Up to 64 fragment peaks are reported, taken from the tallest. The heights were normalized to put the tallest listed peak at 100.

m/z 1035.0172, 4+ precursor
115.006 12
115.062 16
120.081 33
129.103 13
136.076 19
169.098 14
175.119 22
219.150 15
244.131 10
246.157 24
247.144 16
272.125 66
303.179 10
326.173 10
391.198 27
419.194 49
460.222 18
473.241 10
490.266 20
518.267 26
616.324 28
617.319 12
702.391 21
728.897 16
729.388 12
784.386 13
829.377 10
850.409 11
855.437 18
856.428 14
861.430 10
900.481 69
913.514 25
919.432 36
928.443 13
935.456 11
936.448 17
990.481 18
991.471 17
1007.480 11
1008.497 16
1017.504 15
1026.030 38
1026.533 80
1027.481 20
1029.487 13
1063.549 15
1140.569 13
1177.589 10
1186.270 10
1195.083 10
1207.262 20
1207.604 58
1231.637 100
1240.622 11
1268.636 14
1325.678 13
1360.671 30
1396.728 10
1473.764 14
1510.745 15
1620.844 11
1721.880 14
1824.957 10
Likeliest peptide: GDVFVPM[Oxidation]ESRPDVVLQGNQMSITFLEPAYPTPGHVHR [0.65]; GDVFVPMESRPDVVLQGNQM[Oxidation]SITFLEPAYPTPGHVHR [0.25]
Too few site-determining ions to place the modification firmly.
Species: Homo sapiens
Identified fragments (first sequence): 120.08 = imm. F, 136.08 = imm. Y, 169.10 = internal-PA, 175.12 = y1, 219.15 = internal-VF-CO, 244.13 = a3, 247.14 = internal-VF, 272.13 = b3, 391.20 = a4, 419.19 = b4, 460.22 = internal-QMSI, 490.27 = a5, 518.27 = b5, 616.32 = y11^2, 702.39 = y6, 861.43 = y15^2, 900.48 = y8, 1063.55 = y9, 1207.26 = y32^3, 1207.60 = y32^3 isotope, 1231.64 = y11, 1240.62 = y22^2, 1360.67 = y12, 1473.76 = y13, 1620.84 = y14, 1721.88 = y15

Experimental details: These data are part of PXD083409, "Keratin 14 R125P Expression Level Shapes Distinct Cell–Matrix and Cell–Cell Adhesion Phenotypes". The origin of the sample is Homo sapiens. Conditions of this sample: material: integrin adhesion complexes from keratinocytes; time: 72 h culture; extract: DTBP-crosslinked integrin adhesion complex isolation, in-gel trypsin digestion. Digestion was done with trypsin. Tandem mass spectra were obtained on Q Exactive HF.